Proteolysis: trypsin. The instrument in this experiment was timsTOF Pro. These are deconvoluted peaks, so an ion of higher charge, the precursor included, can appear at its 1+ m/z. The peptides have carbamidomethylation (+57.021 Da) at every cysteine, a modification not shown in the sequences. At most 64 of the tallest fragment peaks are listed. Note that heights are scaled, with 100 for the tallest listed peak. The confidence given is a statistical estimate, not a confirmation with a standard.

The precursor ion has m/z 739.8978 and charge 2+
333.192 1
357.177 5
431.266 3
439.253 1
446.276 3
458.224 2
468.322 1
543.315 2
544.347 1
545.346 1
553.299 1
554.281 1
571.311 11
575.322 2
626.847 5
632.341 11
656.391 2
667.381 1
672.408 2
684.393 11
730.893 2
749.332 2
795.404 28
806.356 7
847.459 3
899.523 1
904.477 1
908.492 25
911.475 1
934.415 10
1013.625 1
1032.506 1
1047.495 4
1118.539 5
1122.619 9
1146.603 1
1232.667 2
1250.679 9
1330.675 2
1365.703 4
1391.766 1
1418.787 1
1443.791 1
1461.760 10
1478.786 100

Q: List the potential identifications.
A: IDQK[+86.0368]IYGELWK
Probability correct: 90%
Other possibilities: none

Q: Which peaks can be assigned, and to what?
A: 333.192 = y2 | 357.177 = b3 | 446.276 = y3 | 458.224 = int DQK[+86.0368] | 543.315 = a4 | 553.299 = b4-H2O | 554.281 = b4-NH3 | 571.311 = b4 | 575.322 = y4 | 632.341 = y5 | 684.393 = b5 | 730.893 = precursor-H2O++ | 795.404 = y6 | 847.459 = b6 | 904.477 = b7 | 908.492 = y7 | 1122.619 = y8 | 1146.603 = b9 | 1232.667 = y9-H2O | 1250.679 = y9 | 1365.703 = y10 | 1478.786 = precursor

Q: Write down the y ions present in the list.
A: y2, y3, y4, y5, y6, y7, y8, y9 and y10.

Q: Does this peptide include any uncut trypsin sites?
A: No missed cleavages.

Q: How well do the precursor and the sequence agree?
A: A theoretical m/z of 739.8981 puts the error at -0.4 ppm.